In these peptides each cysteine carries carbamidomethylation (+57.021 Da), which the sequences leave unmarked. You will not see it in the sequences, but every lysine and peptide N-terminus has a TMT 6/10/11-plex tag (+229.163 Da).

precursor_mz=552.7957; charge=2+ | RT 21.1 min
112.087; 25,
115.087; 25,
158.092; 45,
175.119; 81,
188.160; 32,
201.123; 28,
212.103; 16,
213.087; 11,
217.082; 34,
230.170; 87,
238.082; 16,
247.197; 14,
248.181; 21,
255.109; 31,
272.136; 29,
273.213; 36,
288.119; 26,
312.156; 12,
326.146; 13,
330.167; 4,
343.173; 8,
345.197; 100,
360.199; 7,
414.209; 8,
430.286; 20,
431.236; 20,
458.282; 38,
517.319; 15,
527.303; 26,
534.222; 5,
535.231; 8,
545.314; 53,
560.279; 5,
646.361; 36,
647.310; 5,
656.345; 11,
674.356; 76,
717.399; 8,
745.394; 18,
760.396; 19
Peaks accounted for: 112.087 Imm-R-NH3; 158.092 y1-NH3; 175.119 y1; 201.123 int. LS; 217.082 int. SE; 230.170 cleaved tag; 272.136 y2-NH3; 288.119 int. SEA; 312.156 int. LSE-H2O; 330.167 int. LSE; 343.173 y3-NH3; 345.197 b1; 360.199 y3; 414.209 y4-NH3; 430.286 a2; 431.236 y4; 458.282 b2; 517.319 a3; 527.303 b3-H2O; 545.314 b3; 560.279 y5; 646.361 a4; 647.310 y6; 656.345 b4-H2O; 674.356 b4; 717.399 a5; 745.394 b5; 760.396 y7
Assignment: DLSEAANR
Estimated probability: 99%
PTMs: only the fixed ones | Error: -0.5 ppm | Intensity explained: 79% | Source protein: Vimentin (VIM, P08670) | Protein positions: 297-304 | Protein's organism: Homo sapiens | Measured neutral mass: 1103.577 Da | Residues whose order the peaks leave open: A6-N7

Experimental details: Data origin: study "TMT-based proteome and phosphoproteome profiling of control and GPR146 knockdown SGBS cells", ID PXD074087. Species sampled: Homo sapiens. Recorded for this sample: strain: SGBS; material: preadipocyte cells; extract: TiO2-enriched phosphopeptides; multiplexed conditions: control and GPR146 knockdown, 3 replicates each. Digestion was done with trypsin. The peptide ions were fragmented by HCD; the mass spectrometer was Orbitrap Fusion Lumos.